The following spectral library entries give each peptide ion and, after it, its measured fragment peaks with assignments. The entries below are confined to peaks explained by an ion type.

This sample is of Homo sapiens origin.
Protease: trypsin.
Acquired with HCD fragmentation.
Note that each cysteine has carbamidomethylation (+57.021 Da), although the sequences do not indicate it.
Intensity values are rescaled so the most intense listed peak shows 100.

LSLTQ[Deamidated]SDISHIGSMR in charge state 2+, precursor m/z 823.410
> m/z 173.1288 intensiteit 8 <a2>
> m/z 175.1189 intensiteit 24 <y1>
> m/z 197.1284 intensiteit 9 <internal LT-H2O>
> m/z 201.1237 intensiteit 9 <b2>
> m/z 215.1405 intensiteit 7 <internal LT>
> m/z 284.1620 intensiteit 10 <internal SLT-H2O>
> m/z 289.1332 intensiteit 27 <y2-NH3>
> m/z 296.1962 intensiteit 23 <b3-H2O>
> m/z 302.1703 intensiteit 7 <internal SLT>
> m/z 306.1595 intensiteit 45 <y2>
> m/z 393.1904 intensiteit 9 <y3>
> m/z 397.2447 intensiteit 7 <b4-H2O>
> m/z 450.2139 intensiteit 81 <y4>
> m/z 563.2948 intensiteit 49 <y5>
> m/z 700.3556 intensiteit 31 <y6>
> m/z 787.3862 intensiteit 100 <y7>
> m/z 900.4711 intensiteit 65 <y8>
> m/z 1015.4999 intensiteit 36 <y9>
> m/z 1085.4912 intensiteit 27 <y10-NH3>
> m/z 1102.5319 intensiteit 74 <y10>
> m/z 1231.5784 intensiteit 23 <y11>
> m/z 1232.5775 intensiteit 24 <y11 iso1>
> m/z 1332.6254 intensiteit 28 <y12>
> m/z 1333.6257 intensiteit 30 <y12 iso1>
P(correct): 90%